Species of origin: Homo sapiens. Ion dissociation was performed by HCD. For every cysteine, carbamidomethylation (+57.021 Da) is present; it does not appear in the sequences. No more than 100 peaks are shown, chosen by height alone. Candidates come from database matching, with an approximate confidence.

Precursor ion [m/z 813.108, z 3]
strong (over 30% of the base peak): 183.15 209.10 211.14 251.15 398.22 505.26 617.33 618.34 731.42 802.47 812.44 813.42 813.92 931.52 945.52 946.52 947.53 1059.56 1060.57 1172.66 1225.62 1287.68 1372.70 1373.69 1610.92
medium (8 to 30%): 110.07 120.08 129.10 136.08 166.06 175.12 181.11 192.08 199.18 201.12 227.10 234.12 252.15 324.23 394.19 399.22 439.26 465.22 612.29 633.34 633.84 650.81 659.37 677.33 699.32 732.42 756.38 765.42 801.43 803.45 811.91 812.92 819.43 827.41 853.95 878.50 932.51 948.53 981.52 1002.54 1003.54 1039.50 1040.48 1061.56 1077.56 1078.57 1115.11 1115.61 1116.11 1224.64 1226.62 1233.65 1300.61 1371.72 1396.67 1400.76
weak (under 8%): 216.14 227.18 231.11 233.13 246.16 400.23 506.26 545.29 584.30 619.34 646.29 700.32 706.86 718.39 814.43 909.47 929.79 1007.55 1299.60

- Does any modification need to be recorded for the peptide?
  No, none to report.

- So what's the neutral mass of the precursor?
  From (m/z − 1.00728) × 3 we get 2436.302 Da.

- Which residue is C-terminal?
  Residue: arginine (R).

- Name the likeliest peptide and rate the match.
    AHGQAFSKPILDLGAEALIMQAR (prob. 99%)

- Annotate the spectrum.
  H immonium 110.07, F immonium 120.08, y1 175.12, a2 181.11, internal-PI-CO 183.15, internal-IL-CO 199.18, b2 209.10, internal-PI 211.14, internal-SK 216.14, internal-IL 227.18, y2 246.16, internal-PIL 324.23, b4 394.19, internal-LDLG 399.22, internal-LDLG 13C 400.23, internal-PILD 439.26, b5 465.22, y4 505.26, y4 13C 506.26, a6 584.30, b6 612.29, y5 618.34, y5 13C 619.34, b12++ 633.34, b12++ 13C 633.84, b7 699.32, b7 13C 700.32, b14++ 718.39, y6 731.42, y6 13C 732.42, y7 802.47, b8 827.41, b17++ 853.95, y8 931.52, y8 13C 932.51, y9 1002.54, y9 13C 1003.54, y10 1059.56, y10 13C 1060.57, y10 13C2 1061.56, y21++ 1115.11, y21++ 13C 1115.61, y21++ 13C2 1116.11, y11 1172.66, y12 1287.68, y13 1400.76, y15 1610.92